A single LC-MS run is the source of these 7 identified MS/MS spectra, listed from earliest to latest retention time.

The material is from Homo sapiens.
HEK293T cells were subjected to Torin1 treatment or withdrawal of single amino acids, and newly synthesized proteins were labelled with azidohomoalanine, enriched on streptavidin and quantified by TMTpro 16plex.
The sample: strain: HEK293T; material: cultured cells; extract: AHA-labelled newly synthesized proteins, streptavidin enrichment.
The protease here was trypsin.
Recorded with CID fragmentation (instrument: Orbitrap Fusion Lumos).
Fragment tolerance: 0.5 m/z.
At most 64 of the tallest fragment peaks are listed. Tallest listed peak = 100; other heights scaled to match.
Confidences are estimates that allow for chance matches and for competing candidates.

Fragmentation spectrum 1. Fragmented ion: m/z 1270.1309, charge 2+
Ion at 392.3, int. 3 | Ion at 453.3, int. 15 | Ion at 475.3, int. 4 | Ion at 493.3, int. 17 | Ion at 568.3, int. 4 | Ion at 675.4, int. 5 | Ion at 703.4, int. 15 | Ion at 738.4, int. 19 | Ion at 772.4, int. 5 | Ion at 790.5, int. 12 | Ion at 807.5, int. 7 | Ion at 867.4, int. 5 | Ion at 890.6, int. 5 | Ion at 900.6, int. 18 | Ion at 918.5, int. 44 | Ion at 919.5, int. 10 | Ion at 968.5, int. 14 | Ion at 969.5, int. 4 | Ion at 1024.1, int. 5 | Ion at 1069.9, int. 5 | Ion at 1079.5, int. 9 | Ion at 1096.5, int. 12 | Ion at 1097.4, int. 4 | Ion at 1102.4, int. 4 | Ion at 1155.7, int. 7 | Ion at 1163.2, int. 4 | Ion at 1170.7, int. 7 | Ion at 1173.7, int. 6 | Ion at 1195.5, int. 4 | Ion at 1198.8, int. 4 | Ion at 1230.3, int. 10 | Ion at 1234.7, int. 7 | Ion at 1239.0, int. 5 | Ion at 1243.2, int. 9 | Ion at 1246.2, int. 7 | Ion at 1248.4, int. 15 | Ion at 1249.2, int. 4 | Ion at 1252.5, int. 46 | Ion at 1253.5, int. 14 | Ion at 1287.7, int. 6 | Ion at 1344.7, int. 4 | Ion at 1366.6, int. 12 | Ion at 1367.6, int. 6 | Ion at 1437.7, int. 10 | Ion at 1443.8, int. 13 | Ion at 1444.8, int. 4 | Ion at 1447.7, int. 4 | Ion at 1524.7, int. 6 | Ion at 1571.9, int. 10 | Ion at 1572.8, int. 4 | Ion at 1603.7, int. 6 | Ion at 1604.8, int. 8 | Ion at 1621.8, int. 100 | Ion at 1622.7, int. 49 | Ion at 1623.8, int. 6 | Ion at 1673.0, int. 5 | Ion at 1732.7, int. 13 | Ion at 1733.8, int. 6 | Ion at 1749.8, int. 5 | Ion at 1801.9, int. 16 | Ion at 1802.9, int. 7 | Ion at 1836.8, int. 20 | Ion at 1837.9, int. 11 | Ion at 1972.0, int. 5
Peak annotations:
mz,ion
1621.8,y15
1622.7,y15 13C
1252.5,y11
918.5,b6
1836.8,y17
738.4,y6
900.6,b6-H2O
493.3,b2
1801.9,b15
703.4,b4
453.3,y3
968.5,y8
1253.5,y11 13C
1732.7,y16-NH3
1443.8,b12
790.5,b5
1366.6,y12
1096.5,y9
1837.9,y17 13C
1571.9,b13
919.5,b6 13C
1437.7,y13
1079.5,y9-NH3
1604.8,y15-NH3
1802.9,b15 13C
1155.7,b9-H2O
1234.7,y11-H2O
1603.7,y15-H2O
1367.6,y12 13C
1733.8,y16-NH3 13C
1173.7,b9
1287.7,b10
1524.7,y14
1972.0,b17
1673.0,b14
1749.8,y16
890.6,a6
1024.1,y19++
867.4,y7
772.4,b5-H2O
969.5,y8 13C
1572.8,b13 13C
1444.8,b12 13C
475.3,b2-H2O
1195.5,y10
1097.4,y9 13C
568.3,y4
1344.7,b11
392.3,b1
Suggested sequence: [TMTpro]-STPLSQPSANGVQTEGLDYDR
Chance of being right: 0.99

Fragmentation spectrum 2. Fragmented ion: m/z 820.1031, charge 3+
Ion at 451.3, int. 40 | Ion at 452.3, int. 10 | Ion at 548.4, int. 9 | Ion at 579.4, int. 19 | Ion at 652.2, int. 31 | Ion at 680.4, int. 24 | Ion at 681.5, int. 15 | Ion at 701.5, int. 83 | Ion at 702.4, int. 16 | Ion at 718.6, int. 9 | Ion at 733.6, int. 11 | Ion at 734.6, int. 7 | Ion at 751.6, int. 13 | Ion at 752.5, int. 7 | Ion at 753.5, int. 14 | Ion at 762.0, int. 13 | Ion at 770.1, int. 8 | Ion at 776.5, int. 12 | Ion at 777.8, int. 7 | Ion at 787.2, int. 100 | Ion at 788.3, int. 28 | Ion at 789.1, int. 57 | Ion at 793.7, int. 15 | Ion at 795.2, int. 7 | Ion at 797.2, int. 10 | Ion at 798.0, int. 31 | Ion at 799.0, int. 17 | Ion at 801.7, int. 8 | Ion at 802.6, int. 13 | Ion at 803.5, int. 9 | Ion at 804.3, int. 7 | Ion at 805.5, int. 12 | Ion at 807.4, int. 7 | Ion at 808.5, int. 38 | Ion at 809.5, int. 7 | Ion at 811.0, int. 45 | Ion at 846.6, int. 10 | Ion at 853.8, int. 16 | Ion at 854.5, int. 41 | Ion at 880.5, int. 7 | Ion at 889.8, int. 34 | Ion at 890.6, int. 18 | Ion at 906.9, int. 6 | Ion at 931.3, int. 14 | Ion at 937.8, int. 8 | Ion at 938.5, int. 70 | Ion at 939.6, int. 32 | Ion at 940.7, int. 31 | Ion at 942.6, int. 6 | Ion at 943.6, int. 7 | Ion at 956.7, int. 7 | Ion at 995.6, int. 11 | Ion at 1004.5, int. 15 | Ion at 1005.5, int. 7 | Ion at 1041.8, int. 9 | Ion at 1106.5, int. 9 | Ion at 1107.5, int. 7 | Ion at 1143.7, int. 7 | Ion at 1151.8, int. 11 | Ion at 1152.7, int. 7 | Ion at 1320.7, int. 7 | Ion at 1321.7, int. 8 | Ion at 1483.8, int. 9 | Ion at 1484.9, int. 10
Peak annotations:
mz,ion
451.3,y1
889.8,b14++
680.4,y3
579.4,y2
853.8,b13++
751.6,y4
762.0,b11++
733.6,y4-H2O
797.2,b12++
452.3,y1 13C
846.6,y5-H2O
548.4,b2
718.6,b10++
1106.5,b7
752.5,y4 13C
880.5,b14-H2O++
1107.5,b7 13C
1320.7,b9
Suggested sequence: [TMTpro]-DQTDDQVTIDSALATQK[TMTpro] via the M+1 peak
Chance of being right: 0.90

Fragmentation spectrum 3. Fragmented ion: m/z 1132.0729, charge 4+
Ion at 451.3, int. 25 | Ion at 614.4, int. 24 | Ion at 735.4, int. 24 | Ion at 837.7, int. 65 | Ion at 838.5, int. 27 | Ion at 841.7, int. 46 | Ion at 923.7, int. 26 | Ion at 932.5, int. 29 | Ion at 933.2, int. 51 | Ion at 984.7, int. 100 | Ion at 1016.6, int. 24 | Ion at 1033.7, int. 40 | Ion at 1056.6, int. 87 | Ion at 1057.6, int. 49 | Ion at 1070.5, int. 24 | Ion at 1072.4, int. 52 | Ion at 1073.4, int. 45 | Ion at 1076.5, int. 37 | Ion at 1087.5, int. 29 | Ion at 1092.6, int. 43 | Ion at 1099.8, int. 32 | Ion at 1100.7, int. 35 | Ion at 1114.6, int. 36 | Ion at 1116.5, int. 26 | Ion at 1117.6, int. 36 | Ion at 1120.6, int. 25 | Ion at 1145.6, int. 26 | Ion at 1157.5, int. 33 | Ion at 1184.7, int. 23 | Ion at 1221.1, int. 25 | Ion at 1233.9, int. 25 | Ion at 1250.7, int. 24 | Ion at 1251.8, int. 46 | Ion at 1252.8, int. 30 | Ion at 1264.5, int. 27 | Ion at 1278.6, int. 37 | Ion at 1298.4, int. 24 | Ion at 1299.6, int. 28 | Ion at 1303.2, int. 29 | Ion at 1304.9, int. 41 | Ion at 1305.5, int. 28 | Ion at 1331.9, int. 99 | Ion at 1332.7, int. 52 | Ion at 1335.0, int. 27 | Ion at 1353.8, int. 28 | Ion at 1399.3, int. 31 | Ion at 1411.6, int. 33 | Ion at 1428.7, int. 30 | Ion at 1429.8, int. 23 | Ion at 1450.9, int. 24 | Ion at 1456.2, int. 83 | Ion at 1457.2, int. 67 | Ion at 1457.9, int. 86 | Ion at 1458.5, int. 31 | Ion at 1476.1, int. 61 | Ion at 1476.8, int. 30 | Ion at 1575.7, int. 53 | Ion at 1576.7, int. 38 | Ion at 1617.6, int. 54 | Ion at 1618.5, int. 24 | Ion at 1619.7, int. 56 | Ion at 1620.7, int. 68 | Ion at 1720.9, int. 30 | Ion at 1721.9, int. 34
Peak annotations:
mz,ion
1331.9,b18++
1056.6,y6
1476.1,y21++
1575.7,b11
1057.6,y6 13C
841.7,y17+++
1304.9,b30+++
1576.7,b11 13C
1076.5,y23+++
1114.6,y24+++
1157.5,b26+++
1428.7,b10
932.5,y14++
1299.6,b9
1353.8,y19-H2O++
1264.5,y28+++
923.7,b6 or y14-H2O++
451.3,y1
614.4,y2
735.4,b4
1429.8,b10 13C
1184.7,b8
Suggested sequence: [TMTpro]-SIDDTSNFDEFPESDILK[TMTpro]PTVATSNHPETDYK[TMTpro]
Chance of being right: 0.90

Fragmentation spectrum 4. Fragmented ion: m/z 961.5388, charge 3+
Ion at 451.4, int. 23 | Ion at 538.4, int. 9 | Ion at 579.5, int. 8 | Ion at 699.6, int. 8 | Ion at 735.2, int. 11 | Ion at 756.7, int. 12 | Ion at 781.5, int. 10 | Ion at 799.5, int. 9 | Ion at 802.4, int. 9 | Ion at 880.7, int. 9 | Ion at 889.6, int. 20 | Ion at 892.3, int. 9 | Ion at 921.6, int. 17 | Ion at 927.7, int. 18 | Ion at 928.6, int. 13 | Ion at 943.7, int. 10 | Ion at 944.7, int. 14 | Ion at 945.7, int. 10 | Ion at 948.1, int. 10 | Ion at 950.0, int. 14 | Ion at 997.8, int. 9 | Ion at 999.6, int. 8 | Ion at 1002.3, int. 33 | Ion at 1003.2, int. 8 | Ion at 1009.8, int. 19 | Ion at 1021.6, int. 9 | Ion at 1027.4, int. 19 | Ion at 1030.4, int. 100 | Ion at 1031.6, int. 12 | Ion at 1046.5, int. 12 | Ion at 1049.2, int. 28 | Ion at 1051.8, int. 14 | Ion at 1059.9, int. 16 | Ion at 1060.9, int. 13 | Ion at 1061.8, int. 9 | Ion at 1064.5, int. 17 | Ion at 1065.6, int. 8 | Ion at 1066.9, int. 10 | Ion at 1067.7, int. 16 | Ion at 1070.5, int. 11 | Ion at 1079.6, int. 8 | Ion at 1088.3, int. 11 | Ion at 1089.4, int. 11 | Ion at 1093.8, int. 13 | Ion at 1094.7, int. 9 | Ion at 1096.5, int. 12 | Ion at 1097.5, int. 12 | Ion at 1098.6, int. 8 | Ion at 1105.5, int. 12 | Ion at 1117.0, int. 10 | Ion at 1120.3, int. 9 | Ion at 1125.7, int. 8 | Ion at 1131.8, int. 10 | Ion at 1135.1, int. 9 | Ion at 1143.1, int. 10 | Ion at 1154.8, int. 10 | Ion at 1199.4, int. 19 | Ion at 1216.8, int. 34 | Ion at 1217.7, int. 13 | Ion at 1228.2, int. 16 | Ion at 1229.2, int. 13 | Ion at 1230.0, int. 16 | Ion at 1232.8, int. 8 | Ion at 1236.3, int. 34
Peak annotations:
mz,ion
1216.8,b21++
1002.3,b17++
451.4,y1
889.6,b6
1051.8,b18++
781.5,y4
880.7,y5
997.8,y16++
538.4,y2
802.4,b5
699.6,b11++
1079.6,y7
Suggested sequence: [TMTpro]-LEALASPQIVAAFTSQAVDQSK[TMTpro]
Chance of being right: 0.90

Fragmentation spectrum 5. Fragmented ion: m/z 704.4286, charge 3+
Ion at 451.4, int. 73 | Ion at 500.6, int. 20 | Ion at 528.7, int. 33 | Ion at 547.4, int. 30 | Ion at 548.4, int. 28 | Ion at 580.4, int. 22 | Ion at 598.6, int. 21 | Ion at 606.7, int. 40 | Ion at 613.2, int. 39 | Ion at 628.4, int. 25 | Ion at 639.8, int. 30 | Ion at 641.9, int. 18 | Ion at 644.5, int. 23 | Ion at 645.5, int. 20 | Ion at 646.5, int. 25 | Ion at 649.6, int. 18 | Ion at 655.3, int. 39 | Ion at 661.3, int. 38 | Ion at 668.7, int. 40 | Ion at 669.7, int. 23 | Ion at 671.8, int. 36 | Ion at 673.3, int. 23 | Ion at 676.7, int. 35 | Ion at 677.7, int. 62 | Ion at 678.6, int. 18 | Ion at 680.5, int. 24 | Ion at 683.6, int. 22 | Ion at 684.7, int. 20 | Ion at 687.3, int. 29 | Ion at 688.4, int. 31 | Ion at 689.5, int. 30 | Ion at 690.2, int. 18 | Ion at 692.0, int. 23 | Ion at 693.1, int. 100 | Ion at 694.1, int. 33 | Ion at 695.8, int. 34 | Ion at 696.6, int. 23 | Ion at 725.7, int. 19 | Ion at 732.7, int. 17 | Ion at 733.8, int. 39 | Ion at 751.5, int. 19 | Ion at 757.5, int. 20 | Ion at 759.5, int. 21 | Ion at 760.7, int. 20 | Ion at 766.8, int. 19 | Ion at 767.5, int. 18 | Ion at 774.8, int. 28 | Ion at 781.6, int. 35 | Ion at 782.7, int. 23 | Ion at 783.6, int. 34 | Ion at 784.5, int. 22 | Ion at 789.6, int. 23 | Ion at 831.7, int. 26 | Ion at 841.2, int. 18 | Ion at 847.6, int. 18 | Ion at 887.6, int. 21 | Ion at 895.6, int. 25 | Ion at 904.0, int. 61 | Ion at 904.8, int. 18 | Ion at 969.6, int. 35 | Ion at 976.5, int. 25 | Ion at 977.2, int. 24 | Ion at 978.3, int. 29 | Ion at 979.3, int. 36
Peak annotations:
mz,ion
904.0,b15++
733.8,b12++
676.7,b11++
528.7,y9++ or b8++
547.4,y4
628.4,y5-H2O
646.5,y5
644.5,b3
759.5,y6
757.5,b4
Suggested sequence: [TMTpro]-LIILANGGPQALVQIMR
Chance of being right: 0.90

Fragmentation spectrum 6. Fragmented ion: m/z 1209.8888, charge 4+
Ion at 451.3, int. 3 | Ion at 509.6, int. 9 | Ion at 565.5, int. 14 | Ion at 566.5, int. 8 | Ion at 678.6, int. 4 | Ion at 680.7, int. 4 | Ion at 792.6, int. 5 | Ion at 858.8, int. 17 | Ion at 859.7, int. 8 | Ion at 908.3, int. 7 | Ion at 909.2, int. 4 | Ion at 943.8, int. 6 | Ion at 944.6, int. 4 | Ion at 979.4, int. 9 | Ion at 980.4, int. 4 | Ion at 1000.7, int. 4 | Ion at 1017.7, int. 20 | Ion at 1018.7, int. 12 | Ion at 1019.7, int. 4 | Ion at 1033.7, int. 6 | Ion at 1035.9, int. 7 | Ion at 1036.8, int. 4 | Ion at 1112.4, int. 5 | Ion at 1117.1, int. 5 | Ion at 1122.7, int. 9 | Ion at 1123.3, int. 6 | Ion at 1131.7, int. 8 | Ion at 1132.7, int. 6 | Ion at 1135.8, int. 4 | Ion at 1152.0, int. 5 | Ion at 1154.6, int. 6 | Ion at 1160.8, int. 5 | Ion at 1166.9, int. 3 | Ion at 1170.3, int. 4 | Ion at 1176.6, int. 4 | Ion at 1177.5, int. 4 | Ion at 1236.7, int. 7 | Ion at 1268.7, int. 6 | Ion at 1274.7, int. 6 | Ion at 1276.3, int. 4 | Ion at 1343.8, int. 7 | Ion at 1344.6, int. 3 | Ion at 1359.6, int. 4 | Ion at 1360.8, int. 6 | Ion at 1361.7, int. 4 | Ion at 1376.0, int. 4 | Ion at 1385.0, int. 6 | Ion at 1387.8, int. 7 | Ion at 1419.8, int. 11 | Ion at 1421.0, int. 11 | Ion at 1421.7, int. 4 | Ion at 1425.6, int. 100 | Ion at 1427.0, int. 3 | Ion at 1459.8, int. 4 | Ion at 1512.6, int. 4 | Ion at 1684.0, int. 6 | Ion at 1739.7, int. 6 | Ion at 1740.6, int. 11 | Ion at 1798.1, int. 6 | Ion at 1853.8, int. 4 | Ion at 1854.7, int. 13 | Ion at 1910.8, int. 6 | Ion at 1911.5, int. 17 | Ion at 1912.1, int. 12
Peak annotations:
mz,ion
1017.7,y6
858.8,b14++
565.5,y2
1018.7,y6 13C
509.6,y6++
1131.7,y7
1910.8,b34++
1360.8,b10
1132.7,y7 13C
1033.7,b7
1798.1,b15-NH3
792.6,y4
1359.6,y9
1276.3,y20++
1361.7,b10 13C
1459.8,b11
1853.8,b33++
1000.7,y6-NH3
678.6,y3
451.3,y1
Suggested sequence: [TMTpro]-DLIADSNPMVVANAVAALSEISESHPNSNLLDLNPQNINK[TMTpro]
Chance of being right: 0.90

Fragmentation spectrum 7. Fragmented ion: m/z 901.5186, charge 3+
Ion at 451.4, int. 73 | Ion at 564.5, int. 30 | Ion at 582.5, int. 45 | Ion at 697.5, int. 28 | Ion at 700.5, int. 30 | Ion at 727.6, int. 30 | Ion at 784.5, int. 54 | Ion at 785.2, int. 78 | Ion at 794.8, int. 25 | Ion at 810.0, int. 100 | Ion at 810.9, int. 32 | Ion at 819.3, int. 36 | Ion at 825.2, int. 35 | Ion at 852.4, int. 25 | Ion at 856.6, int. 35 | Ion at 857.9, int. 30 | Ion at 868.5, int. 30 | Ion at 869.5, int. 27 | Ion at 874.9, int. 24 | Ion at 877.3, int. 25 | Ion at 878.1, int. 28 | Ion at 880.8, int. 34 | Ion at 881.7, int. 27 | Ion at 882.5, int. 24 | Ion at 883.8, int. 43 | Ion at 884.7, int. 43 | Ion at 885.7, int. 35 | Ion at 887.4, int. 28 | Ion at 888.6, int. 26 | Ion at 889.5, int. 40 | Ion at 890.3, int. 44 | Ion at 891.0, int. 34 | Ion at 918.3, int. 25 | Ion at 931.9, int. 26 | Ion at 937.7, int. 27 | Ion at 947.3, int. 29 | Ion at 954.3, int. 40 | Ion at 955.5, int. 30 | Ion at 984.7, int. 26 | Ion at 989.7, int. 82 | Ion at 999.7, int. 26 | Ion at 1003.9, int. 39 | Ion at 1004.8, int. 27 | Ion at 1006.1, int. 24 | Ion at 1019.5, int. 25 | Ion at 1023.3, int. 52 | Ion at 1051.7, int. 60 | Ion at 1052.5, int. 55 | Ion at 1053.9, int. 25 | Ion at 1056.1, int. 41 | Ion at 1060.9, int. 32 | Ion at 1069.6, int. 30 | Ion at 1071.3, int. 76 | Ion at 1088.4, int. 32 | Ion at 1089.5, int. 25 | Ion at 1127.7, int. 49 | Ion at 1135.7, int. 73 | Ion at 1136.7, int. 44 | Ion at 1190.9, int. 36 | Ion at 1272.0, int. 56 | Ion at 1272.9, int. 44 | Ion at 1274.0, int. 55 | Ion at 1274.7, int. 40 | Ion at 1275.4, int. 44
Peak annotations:
mz,ion
1135.7,y9 or b8
784.5,y10++ or b9++
582.5,y4
889.5,b11++
1003.9,b13++
1069.6,y16++
697.5,y5
984.7,y14++
Suggested sequence: [TMTpro]-EMLGSSLIK[TMTpro]PLLDDFLFR
Chance of being right: 0.90